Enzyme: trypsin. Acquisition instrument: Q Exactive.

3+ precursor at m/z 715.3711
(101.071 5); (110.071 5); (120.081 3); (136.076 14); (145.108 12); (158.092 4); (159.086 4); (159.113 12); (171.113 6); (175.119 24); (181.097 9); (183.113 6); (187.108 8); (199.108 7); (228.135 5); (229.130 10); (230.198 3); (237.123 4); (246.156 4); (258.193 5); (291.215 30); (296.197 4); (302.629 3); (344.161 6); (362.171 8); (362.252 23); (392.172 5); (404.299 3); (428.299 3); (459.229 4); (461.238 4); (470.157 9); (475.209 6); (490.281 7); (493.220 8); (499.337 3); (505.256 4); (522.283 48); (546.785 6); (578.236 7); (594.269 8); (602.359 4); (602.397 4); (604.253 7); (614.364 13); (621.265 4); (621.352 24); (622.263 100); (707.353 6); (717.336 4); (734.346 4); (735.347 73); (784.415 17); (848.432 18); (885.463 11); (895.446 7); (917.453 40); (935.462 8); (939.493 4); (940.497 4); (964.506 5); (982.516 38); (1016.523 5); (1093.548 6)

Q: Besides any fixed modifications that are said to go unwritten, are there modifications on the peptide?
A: Yes, record an iTRAQ 4-plex tag on the N-terminus, carbamidomethylation on C2, carbamidomethylation on C14 and an iTRAQ 4-plex tag on K16.

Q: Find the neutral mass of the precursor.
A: M = (m/z − 1.00728) × 3 = 2143.091 Da.

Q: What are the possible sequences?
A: [iTRAQ4plex]-SC[Carbamidomethyl]TEILSVQPTYVC[Carbamidomethyl]AK[iTRAQ4plex] (99%)

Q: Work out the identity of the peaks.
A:
101.07,Imm-Q
136.08,Imm-Y
145.11,whole tag
159.11,int SV-CO
171.11,int PT-CO
181.10,int PT-H2O
187.11,int SV
199.11,int PT
228.14,int VQ
291.22,y1
344.16,int PTY-H2O
362.17,int PTY
362.25,y2
392.17,b2
461.24,int PTYV
475.21,b3-H2O
493.22,b3
505.26,y3-NH3
522.28,y3
546.79,y8-H2O 2+
594.27,a4
604.25,b4-H2O
621.35,y4
622.26,b4
707.35,a5
717.34,b5-H2O
735.35,b5
784.42,y5
848.43,b6
885.46,y6
917.45,b7-H2O
935.46,b7
964.51,y7-H2O
982.52,y7
1016.52,b8-H2O
1093.55,y8-NH3

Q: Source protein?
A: Anthrax toxin receptor-like (Antxrl, Q8BVM2), residues 251 to 266.

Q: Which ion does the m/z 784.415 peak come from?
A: What appears at m/z 784.415 is y5, namely the last 5 residues (YVCAK), charge 1+.